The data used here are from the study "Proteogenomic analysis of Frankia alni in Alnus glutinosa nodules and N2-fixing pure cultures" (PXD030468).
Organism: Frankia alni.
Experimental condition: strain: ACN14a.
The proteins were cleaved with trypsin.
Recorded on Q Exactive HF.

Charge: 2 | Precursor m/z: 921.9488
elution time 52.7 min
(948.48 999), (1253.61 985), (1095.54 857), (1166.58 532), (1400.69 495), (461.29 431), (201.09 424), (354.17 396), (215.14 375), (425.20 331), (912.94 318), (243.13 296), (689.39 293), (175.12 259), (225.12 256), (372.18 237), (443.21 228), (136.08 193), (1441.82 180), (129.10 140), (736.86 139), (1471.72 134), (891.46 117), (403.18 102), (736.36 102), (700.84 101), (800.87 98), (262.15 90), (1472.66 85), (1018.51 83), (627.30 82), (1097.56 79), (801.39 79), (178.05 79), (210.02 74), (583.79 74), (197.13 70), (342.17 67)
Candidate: ELEAFSAFGSDLDKASR
Estimated probability: 99%
Alternative assignments: none close
Mods: none
Chemical formula: C80H123N21O29
Precursor error: +1.9 ppm
Matched intensity: 88%
Neutral mass: 1841.883 Da
Residues the ladder does not order: E1-L2, S10-D11, L12-D13, K14-A15
Fragment assignments: 175.12 y1 | 201.09 internal EA | 215.14 a2 | 225.12 b2-H2O | 243.13 b2 | 262.15 y2 | 354.17 b3-H2O | 372.18 b3 | 425.20 b4-H2O | 443.21 b4 | 461.29 y4 | 583.79 y11++ | 627.30 y12++ | 689.39 y6 | 700.84 y13++ | 736.36 y14++ | 736.86 y14++ M+1 | 800.87 y15++ | 891.46 y8 | 912.94 p-H2O++ | 948.48 y9 | 1095.54 y10 | 1166.58 y11 | 1253.61 y12 | 1400.69 y13 | 1471.72 y14